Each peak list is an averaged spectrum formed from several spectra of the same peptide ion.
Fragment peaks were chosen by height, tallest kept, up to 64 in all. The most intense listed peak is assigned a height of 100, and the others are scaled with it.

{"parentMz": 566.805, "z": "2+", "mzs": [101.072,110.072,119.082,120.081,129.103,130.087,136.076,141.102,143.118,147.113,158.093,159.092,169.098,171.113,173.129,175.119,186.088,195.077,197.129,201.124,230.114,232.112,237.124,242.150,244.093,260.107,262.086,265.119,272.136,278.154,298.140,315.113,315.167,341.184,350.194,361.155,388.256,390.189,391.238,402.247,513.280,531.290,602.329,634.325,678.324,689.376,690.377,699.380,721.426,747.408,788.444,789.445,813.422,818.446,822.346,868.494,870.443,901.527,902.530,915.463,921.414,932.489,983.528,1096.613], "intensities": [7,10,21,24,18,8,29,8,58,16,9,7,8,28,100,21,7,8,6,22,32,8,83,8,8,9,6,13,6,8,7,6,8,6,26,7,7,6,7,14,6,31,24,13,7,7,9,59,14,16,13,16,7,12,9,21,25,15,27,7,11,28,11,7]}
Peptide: SLNALNELMK - 0.99
Share of listed intensity explained: 25% | Bonds covered: 7 of 9 | Order not shown by the fragments: S1-L2, N6-E7
Ion assignments:
m/z 147.113: y1
m/z 278.154: y2
m/z 391.238: y3
m/z 634.325: y5
m/z 747.408: y6
m/z 818.446: y7
m/z 932.489: y8
m/z 201.124: b2
m/z 315.167: b3
m/z 129.103: y1-H2O
m/z 130.087: y1-NH3
m/z 915.463: y8-NH3
m/z 298.140: b3-NH3
m/z 173.129: a2

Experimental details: The sample was sourced from Escherichia coli. Fragmentation | HCD.